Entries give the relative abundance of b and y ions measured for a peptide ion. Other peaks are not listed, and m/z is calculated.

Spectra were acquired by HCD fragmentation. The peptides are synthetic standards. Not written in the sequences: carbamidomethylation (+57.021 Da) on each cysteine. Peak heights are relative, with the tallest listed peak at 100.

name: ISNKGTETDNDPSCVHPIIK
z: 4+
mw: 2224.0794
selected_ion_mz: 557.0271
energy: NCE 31
masses: [147.113, 201.123, 235.670, 260.197, 304.200, 315.166, 350.864, 365.690, 373.281, 416.214, 433.749, 443.261, 470.334, 473.727, 477.266, 499.245, 500.283, 525.792, 530.749, 583.305, 588.262, 601.330, 607.393, 618.276, 637.647, 640.327, 675.662, 693.665, 697.840, 704.672, 706.461, 730.373, 748.364, 812.885, 831.421, 866.492, 891.920, 946.448, 953.524, 1050.576, 1175.517]
heights: [12.9, 12.4, 0.9, 8.6, 1.1, 1.2, 10.0, 3.6, 1.6, 5.4, 4.3, 1.7, 30.4, 4.4, 8.2, 2.9, 1.6, 100.0, 1.4, 12.6, 4.7, 4.7, 11.7, 1.6, 1.0, 10.4, 5.4, 3.7, 7.9, 11.8, 7.5, 10.9, 5.6, 1.5, 3.1, 7.9, 3.5, 4.7, 8.6, 13.4, 2.3]
ann: ["y1", "b2", "y4²⁺", "y2", "y5²⁺", "b3", "y9³⁺", "b7²⁺", "y3", "b8²⁺", "y7²⁺", "b4", "y4", "b9²⁺", "y8²⁺", "y13³⁺", "b5", "y9²⁺", "b10²⁺", "y10²⁺", "b11²⁺", "b6", "y5", "b17³⁺", "y17³⁺", "y11²⁺", "y18³⁺", "b19³⁺", "y12²⁺", "y19³⁺", "y6", "b7", "y13²⁺", "y14²⁺", "b8", "y7", "y16²⁺", "b9", "y8", "y9", "b11"]

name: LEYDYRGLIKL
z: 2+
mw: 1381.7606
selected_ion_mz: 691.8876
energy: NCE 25
masses: [132.102, 243.134, 260.197, 373.281, 406.197, 431.779, 505.751, 521.224, 543.386, 562.293, 570.824, 626.340, 635.346, 699.488, 840.389, 862.551, 897.410, 977.578, 1010.494, 1123.578, 1140.641, 1251.673, 1269.684]
heights: [2.0, 34.6, 42.8, 4.7, 2.6, 5.7, 3.6, 10.4, 1.8, 3.7, 40.1, 20.5, 54.0, 2.9, 3.4, 15.9, 2.1, 10.9, 29.5, 100.0, 31.6, 2.4, 4.6]
ann: ["y1", "b2", "y2", "y3", "b3", "y7²⁺", "b8²⁺", "b4", "y5", "b9²⁺", "y9²⁺", "b10²⁺", "y10²⁺", "y6", "b6", "y7", "b7", "y8", "b8", "b9", "y9", "b10", "y10"]

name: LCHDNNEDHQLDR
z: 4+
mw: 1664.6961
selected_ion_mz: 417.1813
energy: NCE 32
masses: [175.119, 206.094, 263.608, 266.148, 274.122, 290.146, 320.629, 334.677, 377.650, 379.146, 392.191, 403.230, 411.181, 456.712, 459.526, 464.868, 513.734, 518.211, 526.208, 531.289, 568.215, 570.755, 628.269, 640.251, 668.347, 688.786, 696.798, 754.294, 783.374, 912.417, 998.363, 1026.460]
heights: [75.8, 3.9, 4.0, 1.3, 1.4, 28.1, 2.9, 49.0, 1.6, 1.4, 22.1, 68.9, 6.9, 7.8, 10.3, 31.4, 11.6, 32.7, 8.9, 100.0, 2.4, 7.0, 23.4, 5.7, 31.4, 2.1, 5.9, 2.2, 13.7, 4.6, 2.0, 1.9]
ann: ["y1", "b3²⁺", "b4²⁺", "y4²⁺", "b2", "y2", "b5²⁺", "y5²⁺", "b6²⁺", "b9³⁺", "y6²⁺", "y3", "b3", "y7²⁺", "b11³⁺", "y11³⁺", "y8²⁺", "y12³⁺", "b4", "y4", "b9²⁺", "y9²⁺", "y10²⁺", "b5", "y5", "b11²⁺", "y11²⁺", "b6", "y6", "y7", "b8", "y8"]

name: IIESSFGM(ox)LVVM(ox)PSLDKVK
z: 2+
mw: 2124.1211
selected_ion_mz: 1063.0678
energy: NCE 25
masses: [147.113, 227.175, 246.181, 356.218, 374.276, 489.303, 677.350, 724.896, 734.372, 786.472, 798.430, 841.946, 881.407, 885.462, 933.507, 949.984, 990.015, 994.491, 1006.526, 1032.576, 1093.560, 1131.644, 1192.628, 1244.728, 1339.664, 1391.764, 1448.785, 1595.854, 1682.886, 1769.918, 1898.960]
heights: [4.5, 20.4, 7.9, 7.4, 17.4, 13.0, 5.3, 9.8, 4.3, 100.0, 9.9, 12.3, 11.9, 26.7, 41.8, 50.5, 9.2, 23.2, 7.2, 43.9, 25.6, 31.1, 17.2, 21.7, 12.5, 9.1, 28.1, 9.9, 8.6, 5.0, 5.6]
ann: ["y1", "b2", "y2", "b3", "y3", "y4", "b6", "y13²⁺", "b7", "y7", "y14²⁺", "y15²⁺", "b8", "y16²⁺", "y8", "y17²⁺", "b18²⁺", "b9", "y18²⁺", "y9", "b10", "y10", "b11", "y11", "b12", "y12", "y13", "y14", "y15", "y16", "y17"]

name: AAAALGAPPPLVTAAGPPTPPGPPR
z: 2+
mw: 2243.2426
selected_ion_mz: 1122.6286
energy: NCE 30
masses: [175.119, 214.119, 272.172, 285.156, 369.224, 426.246, 455.261, 523.299, 526.298, 620.352, 623.351, 720.404, 721.399, 762.930, 811.457, 818.452, 915.505, 930.541, 972.526, 1029.609, 1043.563, 1114.600, 1215.648, 1314.716, 1427.801, 1524.853, 1621.906]
heights: [1.9, 2.5, 1.5, 1.3, 1.7, 1.1, 5.3, 2.1, 1.3, 13.4, 35.0, 6.3, 3.9, 1.3, 56.5, 2.2, 12.3, 1.6, 12.5, 1.4, 7.1, 7.6, 14.2, 5.3, 2.9, 14.5, 100.0]
ann: ["y1", "b3", "y2", "b4", "y3", "y4", "b6", "y5", "b7", "y6", "b8", "b9", "y7", "y16²⁺", "y17²⁺", "y8", "y9", "b11", "y10", "b12", "y11", "y12", "y13", "y14", "y15", "y16", "y17"]

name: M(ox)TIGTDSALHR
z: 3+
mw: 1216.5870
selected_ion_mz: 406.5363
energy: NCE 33
masses: [156.593, 175.119, 213.135, 248.653, 249.090, 292.169, 312.178, 349.683, 362.174, 400.206, 425.262, 428.717, 485.259, 496.299, 583.331, 698.358, 799.406, 856.427]
heights: [4.8, 100.0, 6.0, 3.4, 12.3, 10.5, 45.9, 11.7, 3.6, 52.6, 47.6, 20.1, 5.5, 31.2, 45.9, 40.3, 10.3, 39.4]
ann: ["y2²⁺", "y1", "y3²⁺", "y4²⁺", "b2", "y5²⁺", "y2", "y6²⁺", "b3", "y7²⁺", "y3", "y8²⁺", "y9²⁺", "y4", "y5", "y6", "y7", "y8"]

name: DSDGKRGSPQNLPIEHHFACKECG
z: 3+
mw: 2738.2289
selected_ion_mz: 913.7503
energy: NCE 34
masses: [203.066, 236.070, 365.113, 402.186, 493.208, 504.705, 514.741, 571.763, 573.234, 628.305, 653.238, 659.311, 676.831, 724.275, 733.373, 742.824, 797.895, 799.366, 803.364, 866.424, 871.344, 934.954, 1008.403, 1028.476, 1044.006, 1142.518, 1145.462, 1188.069, 1255.603, 1484.641]
heights: [11.8, 96.7, 8.1, 6.1, 37.5, 18.2, 24.1, 100.0, 16.9, 47.2, 30.0, 11.0, 18.8, 31.8, 19.3, 29.4, 10.5, 7.1, 23.9, 27.5, 29.4, 21.8, 52.8, 17.8, 18.1, 33.9, 18.3, 10.4, 24.4, 23.3]
ann: ["b2", "y2", "y3", "b8²⁺", "y4", "y8²⁺", "b10²⁺", "b11²⁺", "y9²⁺", "b12²⁺", "y5", "b6", "b13²⁺", "y6", "b14²⁺", "y12²⁺", "b15²⁺", "y13²⁺", "b8", "b16²⁺", "y7", "b17²⁺", "y8", "b10", "b19²⁺", "b11", "y9", "b21²⁺", "b12", "y12"]

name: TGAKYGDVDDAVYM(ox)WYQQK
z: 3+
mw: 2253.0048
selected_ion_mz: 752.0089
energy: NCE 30
masses: [147.113, 159.076, 230.114, 275.171, 396.698, 403.230, 454.211, 511.725, 521.272, 531.739, 547.243, 566.293, 578.293, 693.320, 752.373, 792.389, 899.408, 907.416, 1022.443, 1062.471, 1093.480, 1161.540, 1192.548, 1355.611, 1502.647]
heights: [9.5, 10.7, 3.1, 10.8, 2.5, 12.8, 6.2, 38.2, 5.4, 10.1, 10.4, 21.1, 3.7, 9.0, 100.0, 5.9, 22.5, 4.8, 17.8, 34.2, 29.5, 5.5, 13.3, 3.6, 4.0]
ann: ["y1", "b2", "b3", "y2", "b8²⁺", "y3", "b9²⁺", "b10²⁺", "b5", "y7²⁺", "b11²⁺", "y4", "b6", "b7", "y5", "b8", "y6", "b9", "b10", "y7", "b11", "y8", "b12", "b13", "b14"]

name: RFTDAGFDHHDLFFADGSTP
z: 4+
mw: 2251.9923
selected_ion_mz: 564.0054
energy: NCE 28
masses: [116.071, 217.118, 433.855, 471.550, 520.251, 520.572, 524.236, 569.595, 591.289, 592.765, 593.274, 631.617, 648.310, 650.279, 650.615, 650.624, 706.821, 780.355, 853.889, 889.408, 910.405, 946.921, 975.419, 975.432, 1047.464, 1184.523]
heights: [100.0, 6.0, 6.6, 6.5, 15.9, 8.2, 1.6, 7.9, 4.0, 6.9, 8.0, 14.9, 4.8, 41.3, 5.4, 5.4, 45.1, 50.5, 21.6, 11.6, 8.1, 8.0, 6.6, 6.6, 4.4, 1.2]
ann: ["y1", "y2", "b11³⁺", "b12³⁺", "b4", "b13³⁺", "b9²⁺", "b14³⁺", "b5", "b10²⁺", "b15³⁺", "b16³⁺", "b6", "b11²⁺", "y18³⁺", "b17³⁺", "b12²⁺", "b13²⁺", "b14²⁺", "b15²⁺", "b8", "b16²⁺", "y18²⁺", "b17²⁺", "b9", "b10"]

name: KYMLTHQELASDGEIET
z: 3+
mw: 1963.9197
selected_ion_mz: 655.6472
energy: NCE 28
masses: [120.066, 249.108, 423.206, 451.731, 516.253, 536.290, 572.795, 608.313, 637.338, 651.829, 709.343, 737.853, 774.397, 802.375, 837.388, 858.917, 923.438, 1144.582, 1215.619]
heights: [39.9, 10.9, 47.4, 2.6, 11.4, 50.4, 9.3, 17.2, 19.1, 8.8, 19.8, 24.5, 4.3, 100.0, 4.4, 12.8, 6.2, 6.1, 4.5]
ann: ["y1", "y2", "b3", "b7²⁺", "b8²⁺", "b4", "b9²⁺", "b10²⁺", "b5", "b11²⁺", "b12²⁺", "b13²⁺", "b6", "b14²⁺", "y15²⁺", "b15²⁺", "b16²⁺", "b9", "b10"]

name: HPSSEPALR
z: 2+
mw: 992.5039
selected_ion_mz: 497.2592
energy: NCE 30
masses: [175.119, 235.119, 428.730, 456.293, 538.226, 585.336, 672.367, 706.315, 759.400, 819.400, 856.452]
heights: [17.4, 100.0, 69.7, 31.8, 2.1, 4.7, 26.8, 1.9, 76.8, 2.1, 96.3]
ann: ["y1", "b2", "y8²⁺", "y4", "b5", "y5", "y6", "b7", "y7", "b8", "y8"]

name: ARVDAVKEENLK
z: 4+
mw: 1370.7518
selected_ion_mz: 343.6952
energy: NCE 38
masses: [147.113, 228.146, 260.197, 327.214, 374.240, 442.241, 503.282, 513.278, 612.346, 632.325, 760.420]
heights: [65.2, 97.6, 29.7, 20.7, 8.5, 100.0, 12.8, 22.6, 12.9, 34.4, 20.2]
ann: ["y1", "b2", "y2", "b3", "y3", "b4", "y4", "b5", "b6", "y5", "y6"]

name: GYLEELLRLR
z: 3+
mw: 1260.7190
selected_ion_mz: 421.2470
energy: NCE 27
masses: [175.119, 221.092, 222.656, 279.198, 288.203, 334.176, 335.740, 400.261, 444.304, 464.782, 521.324, 557.388, 602.856, 670.472, 799.515, 928.557]
heights: [1.5, 6.0, 0.1, 0.3, 0.6, 0.6, 2.3, 7.5, 0.2, 32.9, 100.0, 0.2, 0.7, 0.2, 0.3, 0.1]
ann: ["y1", "b2", "y3²⁺", "y4²⁺", "y2", "b3", "y5²⁺", "y6²⁺", "y3", "y7²⁺", "y8²⁺", "y4", "y9²⁺", "y5", "y6", "y7"]